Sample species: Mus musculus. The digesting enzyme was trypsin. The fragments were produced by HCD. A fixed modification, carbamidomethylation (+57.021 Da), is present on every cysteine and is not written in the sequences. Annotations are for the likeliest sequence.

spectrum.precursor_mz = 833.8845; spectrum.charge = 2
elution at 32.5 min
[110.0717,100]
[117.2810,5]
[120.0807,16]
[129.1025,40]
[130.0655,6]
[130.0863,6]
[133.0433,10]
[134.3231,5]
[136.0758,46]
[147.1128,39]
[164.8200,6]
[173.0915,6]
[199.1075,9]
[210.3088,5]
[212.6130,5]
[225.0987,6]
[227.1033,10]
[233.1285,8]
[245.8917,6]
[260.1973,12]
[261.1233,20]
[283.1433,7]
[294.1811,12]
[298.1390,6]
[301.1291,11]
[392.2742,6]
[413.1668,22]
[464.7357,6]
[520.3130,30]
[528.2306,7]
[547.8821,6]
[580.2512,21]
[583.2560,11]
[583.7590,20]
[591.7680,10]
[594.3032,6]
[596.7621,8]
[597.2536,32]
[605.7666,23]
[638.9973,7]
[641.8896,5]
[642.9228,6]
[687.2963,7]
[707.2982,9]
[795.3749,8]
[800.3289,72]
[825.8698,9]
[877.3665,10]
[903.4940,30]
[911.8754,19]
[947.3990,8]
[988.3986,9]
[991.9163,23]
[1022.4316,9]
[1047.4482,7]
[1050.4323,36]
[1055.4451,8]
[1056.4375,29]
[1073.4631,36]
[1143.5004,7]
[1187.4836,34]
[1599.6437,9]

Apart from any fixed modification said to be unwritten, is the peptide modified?
Yes, it carries deamidation on N10.

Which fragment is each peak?
imm H 110.0717
imm F 120.0807
y1-H2O+ 129.1025
y1-NH3+ 130.0863
imm Y 136.0758
y1+ 147.1128
b3+ 283.1433
y2+ 294.1811
b10-H2O++ 528.2306
y4+ 594.3032
b11-H2O++ 596.7621
b11-NH3++ 597.2536
b11++ 605.7666
b12++ 687.2963
b8+ 795.3749
b10-H2O+ 1055.4451
b10-NH3+ 1056.4375
b10+ 1073.4631

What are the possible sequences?
QGPGPSRDYN(deam)HYFK, 98%

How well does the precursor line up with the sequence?
That is an error of +0.5 ppm, since the calculated m/z is 833.8841.